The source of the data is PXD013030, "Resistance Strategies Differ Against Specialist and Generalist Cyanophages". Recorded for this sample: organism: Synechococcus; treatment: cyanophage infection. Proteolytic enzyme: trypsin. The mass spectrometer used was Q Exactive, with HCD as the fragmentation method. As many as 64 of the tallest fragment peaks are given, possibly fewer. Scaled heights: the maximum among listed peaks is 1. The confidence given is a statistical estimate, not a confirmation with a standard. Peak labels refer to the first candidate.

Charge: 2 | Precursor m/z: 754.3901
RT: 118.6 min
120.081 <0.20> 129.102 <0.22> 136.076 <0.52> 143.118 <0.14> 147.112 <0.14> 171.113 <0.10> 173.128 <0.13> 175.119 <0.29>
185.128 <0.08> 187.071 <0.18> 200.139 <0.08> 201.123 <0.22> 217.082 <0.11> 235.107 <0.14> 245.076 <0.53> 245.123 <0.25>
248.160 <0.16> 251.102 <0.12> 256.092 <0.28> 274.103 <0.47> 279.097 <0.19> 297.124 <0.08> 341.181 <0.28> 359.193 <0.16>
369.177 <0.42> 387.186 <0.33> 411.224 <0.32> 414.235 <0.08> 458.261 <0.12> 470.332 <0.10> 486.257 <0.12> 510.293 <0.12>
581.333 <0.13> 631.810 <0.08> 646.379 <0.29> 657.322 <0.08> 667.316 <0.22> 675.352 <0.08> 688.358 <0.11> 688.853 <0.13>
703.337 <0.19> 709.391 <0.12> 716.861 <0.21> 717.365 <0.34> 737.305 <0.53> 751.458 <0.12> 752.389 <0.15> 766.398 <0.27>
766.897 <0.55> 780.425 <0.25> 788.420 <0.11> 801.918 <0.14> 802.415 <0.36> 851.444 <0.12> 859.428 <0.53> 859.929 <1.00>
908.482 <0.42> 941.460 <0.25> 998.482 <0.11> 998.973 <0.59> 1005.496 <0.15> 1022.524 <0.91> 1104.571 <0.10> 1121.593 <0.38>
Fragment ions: 129.102 y1-H2O; 136.076 imm(Y); 147.112 y1; 187.071 b2; 248.160 y2; 256.092 b3-H2O; 274.103 b3; 359.193 a4; 369.177 b4-H2O; 387.186 b4; 411.224 y3; 414.235 internal-SLVN; 458.261 a5; 486.257 b5; 510.293 y4; 581.333 y5; 657.322 b7; 709.391 y6; 780.425 y7; 908.482 y9; 998.482 b11; 1005.496 y10-NH3; 1022.524 y10; 1104.571 y11-NH3; 1121.593 y11
Proposed peptides:
* ADSLVNGAAQAVYTK - 99%
Modifications: none; Elemental formula: C65H106N18O23; Calculated monoisotopic mass: 1506.7678 Da; Error: -1.4 ppm; Explained intensity: 40%; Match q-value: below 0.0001; Neutral mass: 1506.766 Da; Residues whose order the peaks leave open: A1-D2